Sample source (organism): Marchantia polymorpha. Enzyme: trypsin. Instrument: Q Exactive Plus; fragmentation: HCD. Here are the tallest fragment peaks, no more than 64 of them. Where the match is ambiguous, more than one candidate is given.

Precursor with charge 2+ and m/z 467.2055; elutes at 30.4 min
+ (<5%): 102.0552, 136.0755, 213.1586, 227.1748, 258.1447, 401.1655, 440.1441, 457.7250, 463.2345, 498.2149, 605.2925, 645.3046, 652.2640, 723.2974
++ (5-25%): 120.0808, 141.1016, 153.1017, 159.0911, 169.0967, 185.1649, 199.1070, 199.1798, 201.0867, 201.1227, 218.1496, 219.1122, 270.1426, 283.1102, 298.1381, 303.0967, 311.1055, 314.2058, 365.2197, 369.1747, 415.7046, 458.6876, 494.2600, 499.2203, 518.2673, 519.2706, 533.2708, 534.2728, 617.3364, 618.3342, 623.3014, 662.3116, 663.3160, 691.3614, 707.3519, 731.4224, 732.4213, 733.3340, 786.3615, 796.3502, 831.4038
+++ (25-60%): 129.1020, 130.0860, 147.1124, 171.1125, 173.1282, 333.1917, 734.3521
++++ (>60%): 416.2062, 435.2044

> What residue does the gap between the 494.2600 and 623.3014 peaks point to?
It works out to 129.0414, which fits glutamate (E) (residue mass 129.0426).

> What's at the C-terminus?
It is lysine (K).

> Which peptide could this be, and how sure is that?
M(ox)YEEFAK - near certain

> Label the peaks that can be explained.
immonium E 102.0552, immonium F 120.0808, y(1)-H2O 129.1020, y(1)-NH3 130.0860, immonium Y 136.0755, y(1) 147.1124, y(2)-NH3 201.1227, y(2) 218.1496, a(2) 283.1102, b(2) 311.1055, y(3) 365.2197, prec-CH4SO++ 435.2044, b(3) 440.1441, prec-NH3++ 458.6876, y(4) 494.2600, y(5)-H2O 605.2925, y(5) 623.3014, b(5)-CH4SO 652.2640, b(6)-CH4SO 723.2974, y(6) 786.3615

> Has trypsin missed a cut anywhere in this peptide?
No missed cleavages.